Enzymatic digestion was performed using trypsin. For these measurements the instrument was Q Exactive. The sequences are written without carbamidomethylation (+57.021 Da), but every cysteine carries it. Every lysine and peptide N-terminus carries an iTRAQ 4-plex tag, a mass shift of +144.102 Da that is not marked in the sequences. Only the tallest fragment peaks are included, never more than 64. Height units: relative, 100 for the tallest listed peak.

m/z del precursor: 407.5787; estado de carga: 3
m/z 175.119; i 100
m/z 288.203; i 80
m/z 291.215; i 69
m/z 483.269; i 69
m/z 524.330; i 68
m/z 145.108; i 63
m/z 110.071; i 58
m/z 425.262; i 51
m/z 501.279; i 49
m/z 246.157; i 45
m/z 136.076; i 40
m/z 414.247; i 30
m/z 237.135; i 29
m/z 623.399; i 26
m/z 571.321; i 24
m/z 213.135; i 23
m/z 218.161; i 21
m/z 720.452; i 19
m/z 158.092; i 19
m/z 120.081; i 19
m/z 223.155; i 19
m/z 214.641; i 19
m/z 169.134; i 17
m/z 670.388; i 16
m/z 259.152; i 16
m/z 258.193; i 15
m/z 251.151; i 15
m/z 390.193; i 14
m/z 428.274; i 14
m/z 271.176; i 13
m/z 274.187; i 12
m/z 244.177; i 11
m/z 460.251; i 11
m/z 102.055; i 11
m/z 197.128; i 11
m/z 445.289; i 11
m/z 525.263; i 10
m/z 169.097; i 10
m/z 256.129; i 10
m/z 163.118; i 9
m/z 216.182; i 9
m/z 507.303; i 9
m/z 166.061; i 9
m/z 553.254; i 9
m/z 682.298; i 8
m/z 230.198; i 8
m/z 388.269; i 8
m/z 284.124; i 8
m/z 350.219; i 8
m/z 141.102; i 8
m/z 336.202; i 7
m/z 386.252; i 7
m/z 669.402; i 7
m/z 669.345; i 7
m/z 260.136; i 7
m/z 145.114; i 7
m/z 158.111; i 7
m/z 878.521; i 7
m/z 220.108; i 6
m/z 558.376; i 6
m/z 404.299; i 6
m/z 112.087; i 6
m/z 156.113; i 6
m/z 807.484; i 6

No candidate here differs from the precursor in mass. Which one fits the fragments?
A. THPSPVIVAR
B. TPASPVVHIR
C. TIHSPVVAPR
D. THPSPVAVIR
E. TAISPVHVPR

Option B, TPASPVVHIR. How many b and y ions match? 2 for A, 12 for B, 4 for C, 3 for D and 2 for E.

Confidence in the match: 0.99
Fragment ions: 110.071 -> H immonium, 112.087 -> R-NH3 immonium, 141.102 -> int PA-CO, 145.108 -> intact tag, 158.092 -> y(1)-NH3, 169.097 -> int PA, 169.134 -> int PV-CO, 175.119 -> y(1), 197.128 -> int PV, 213.135 -> y(3)^2+, 218.161 -> a(1), 223.155 -> int HI-CO, 237.135 -> int VH, 246.157 -> b(1), 251.151 -> int HI, 256.129 -> int PAS, 271.176 -> y(2)-NH3, 288.203 -> y(2), 336.202 -> int VVH, 350.219 -> int VHI, 386.252 -> a(3), 414.247 -> b(3), 425.262 -> y(3), 483.269 -> b(4)-H2O, 501.279 -> b(4), 507.303 -> y(4)-NH3, 524.330 -> y(4), 623.399 -> y(5), 720.452 -> y(6), 807.484 -> y(7), 878.521 -> y(8)